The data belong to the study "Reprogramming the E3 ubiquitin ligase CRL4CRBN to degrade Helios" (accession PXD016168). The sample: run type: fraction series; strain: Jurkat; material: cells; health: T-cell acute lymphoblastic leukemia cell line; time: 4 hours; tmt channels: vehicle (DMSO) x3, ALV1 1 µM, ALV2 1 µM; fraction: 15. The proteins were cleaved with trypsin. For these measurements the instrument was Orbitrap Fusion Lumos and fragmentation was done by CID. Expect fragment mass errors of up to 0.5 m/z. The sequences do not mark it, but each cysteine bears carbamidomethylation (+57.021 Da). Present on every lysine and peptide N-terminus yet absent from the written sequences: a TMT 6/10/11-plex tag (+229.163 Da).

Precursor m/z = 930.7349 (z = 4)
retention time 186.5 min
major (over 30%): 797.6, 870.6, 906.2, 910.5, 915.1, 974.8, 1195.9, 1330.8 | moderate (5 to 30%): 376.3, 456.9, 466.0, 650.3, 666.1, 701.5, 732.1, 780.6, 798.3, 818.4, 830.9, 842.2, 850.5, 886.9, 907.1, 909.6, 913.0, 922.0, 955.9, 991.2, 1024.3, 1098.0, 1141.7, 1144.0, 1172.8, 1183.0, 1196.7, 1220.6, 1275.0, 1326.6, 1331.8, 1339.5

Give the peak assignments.
y16++ (842.2), y17++ +G (870.6), y18++ +A (906.2), y19++ +H (974.8), y19+++ (650.3), y20++ +V (1024.3), y21++ +F (1098.0), y21+++ (732.1), y23++ +PV (1195.9), y23+++ (797.6), y25++ +GT (1275.0), y25+++ (850.5), y26++ +E (1339.5), b4+ (701.5), b8+ (1172.8), b10+ +GT (1330.8), b10++ (666.1), b15++ (955.9), b16++ +A (991.2), b19++ +GPF (1141.7), b23++ (1326.6), b32+++ (1183.0), b10+ iso1 (1331.8)

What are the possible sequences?
PNLM[+15.9949]QTLEGTPVFVHAGPFANIAHGNSSIIADR (confidence 98%)

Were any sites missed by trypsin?
Missed cleavages: none.

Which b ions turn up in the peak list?
b4, b8, b10, b15, b16, b19, b23 and b32.

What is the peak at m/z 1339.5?
The identity of the m/z 1339.5 peak is y26++: the last 26 residues (EGTPVFVHAGPFANIAHGNSSIIADR), charge 2+.